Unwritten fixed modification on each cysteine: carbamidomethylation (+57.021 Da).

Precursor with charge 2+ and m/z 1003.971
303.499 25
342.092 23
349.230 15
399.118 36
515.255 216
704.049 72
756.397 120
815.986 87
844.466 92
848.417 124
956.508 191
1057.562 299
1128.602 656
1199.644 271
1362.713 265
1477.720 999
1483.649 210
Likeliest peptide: EDDGIDYAATTVQLPGGER
Posterior probability: 0.90
PTMs: none
Molecular formula: C84H131N23O34
Explained intensity: 83%
Bond coverage: 8 of 18
Precursor neutral mass: 2005.927 Da
Residues the ladder does not order: E1-I5, T11-V12, Q13-L14, P15-R19
Peak labels:
342.092: b3-H2O
399.118: b4-H2O
515.255: y5
756.397: y7
956.508: y9
1057.562: y10
1128.602: y11
1199.644: y12
1362.713: y13
1477.720: y14

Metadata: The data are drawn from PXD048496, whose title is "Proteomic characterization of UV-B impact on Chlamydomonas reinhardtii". Source species: Chlamydomonas reinhardtii. Sample conditions: material: cells, membrane-enriched pellet; treatment: UV-B; time: 16 h; medium: High Salt Medium. Peptides were generated by digestion with trypsin. The instrument in this experiment was Q Exactive HF.